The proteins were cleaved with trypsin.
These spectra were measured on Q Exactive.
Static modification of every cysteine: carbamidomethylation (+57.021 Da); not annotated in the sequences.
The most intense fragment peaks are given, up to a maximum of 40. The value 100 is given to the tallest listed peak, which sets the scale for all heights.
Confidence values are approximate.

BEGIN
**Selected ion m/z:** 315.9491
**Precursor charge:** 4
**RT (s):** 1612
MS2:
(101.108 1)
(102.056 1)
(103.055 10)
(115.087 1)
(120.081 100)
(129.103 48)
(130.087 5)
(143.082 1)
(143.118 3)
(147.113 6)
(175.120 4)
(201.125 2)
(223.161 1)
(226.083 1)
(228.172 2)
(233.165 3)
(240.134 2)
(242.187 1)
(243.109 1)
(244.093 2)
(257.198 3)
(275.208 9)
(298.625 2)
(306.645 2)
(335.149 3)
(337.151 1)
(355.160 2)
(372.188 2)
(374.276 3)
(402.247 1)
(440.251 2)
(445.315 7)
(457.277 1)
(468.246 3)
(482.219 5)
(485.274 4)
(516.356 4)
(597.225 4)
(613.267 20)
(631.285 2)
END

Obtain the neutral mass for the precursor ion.
(m/z − 1.00728) × 4 = 1259.767 Da.

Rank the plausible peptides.
FIKENLAAVKK, probability 99%

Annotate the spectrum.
[(101.108, "immonium K"), (102.056, "immonium E"), (115.087, "internal-AA-28"), (120.081, "immonium F"), (129.103, "y1-18"), (130.087, "y1-17"), (143.082, "internal-AA"), (147.113, "y1"), (223.161, "y4^2"), (226.083, "internal-EN-18"), (228.172, "internal-VK"), (233.165, "a2"), (242.187, "internal-IK"), (244.093, "internal-EN"), (257.198, "y2-18"), (275.208, "y2"), (372.188, "internal-KEN"), (374.276, "y3"), (445.315, "y4"), (485.274, "b9-17^2"), (516.356, "y5")]